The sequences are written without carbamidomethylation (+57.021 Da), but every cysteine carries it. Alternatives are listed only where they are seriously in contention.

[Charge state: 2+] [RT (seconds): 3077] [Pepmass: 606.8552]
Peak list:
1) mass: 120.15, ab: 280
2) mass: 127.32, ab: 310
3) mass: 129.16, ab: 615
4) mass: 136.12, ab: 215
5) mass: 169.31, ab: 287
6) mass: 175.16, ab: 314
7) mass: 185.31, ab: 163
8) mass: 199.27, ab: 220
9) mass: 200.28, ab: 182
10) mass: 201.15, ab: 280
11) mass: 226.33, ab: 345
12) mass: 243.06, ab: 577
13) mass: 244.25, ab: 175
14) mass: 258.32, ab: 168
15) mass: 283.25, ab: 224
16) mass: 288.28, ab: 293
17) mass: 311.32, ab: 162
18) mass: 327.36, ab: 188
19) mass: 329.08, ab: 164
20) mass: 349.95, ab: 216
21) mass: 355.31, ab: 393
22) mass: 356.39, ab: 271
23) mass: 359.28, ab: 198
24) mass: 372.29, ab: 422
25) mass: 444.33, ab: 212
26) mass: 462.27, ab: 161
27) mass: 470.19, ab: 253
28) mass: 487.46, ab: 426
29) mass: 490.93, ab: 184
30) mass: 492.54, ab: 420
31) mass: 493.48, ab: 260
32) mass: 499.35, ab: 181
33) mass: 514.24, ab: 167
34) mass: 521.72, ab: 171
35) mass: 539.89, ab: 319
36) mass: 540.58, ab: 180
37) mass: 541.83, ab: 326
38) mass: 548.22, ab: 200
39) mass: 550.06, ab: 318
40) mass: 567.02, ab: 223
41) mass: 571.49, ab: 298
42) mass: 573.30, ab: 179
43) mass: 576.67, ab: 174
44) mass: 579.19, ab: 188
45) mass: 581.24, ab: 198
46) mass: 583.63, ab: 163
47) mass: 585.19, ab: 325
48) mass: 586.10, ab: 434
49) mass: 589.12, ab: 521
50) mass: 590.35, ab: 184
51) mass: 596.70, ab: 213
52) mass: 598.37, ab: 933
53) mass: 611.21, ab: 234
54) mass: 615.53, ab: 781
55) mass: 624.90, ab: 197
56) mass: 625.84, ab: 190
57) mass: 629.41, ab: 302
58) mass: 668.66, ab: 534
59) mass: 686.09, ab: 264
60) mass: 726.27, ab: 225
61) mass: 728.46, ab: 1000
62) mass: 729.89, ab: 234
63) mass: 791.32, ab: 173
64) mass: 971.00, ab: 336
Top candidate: AK(carb)EILQQALR
ID confidence: 90%
Close rivals: none found
Matched intensity: 25%; Bond coverage: 9 of 9; Neutral mass: 1211.696 Da
Peak identities:
y1 175.16
b2 243.06
y2 288.28
b3-NH3 355.31
y3 359.28
b3 372.29
y4 487.46
y9++ 571.49
y5 615.53
y6 728.46

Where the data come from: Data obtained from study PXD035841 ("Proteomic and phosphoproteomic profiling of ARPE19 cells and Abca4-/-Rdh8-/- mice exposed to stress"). Species in the dataset: Homo sapiens and Mus musculus. Recorded for this sample: genotype: Abca4-/-Rdh8-/- double knockout; material: retina. Protease used: trypsin. MS/MS on Orbitrap Fusion Lumos, fragmentation by HCD. Fragment m/z values are accurate only to about 0.5.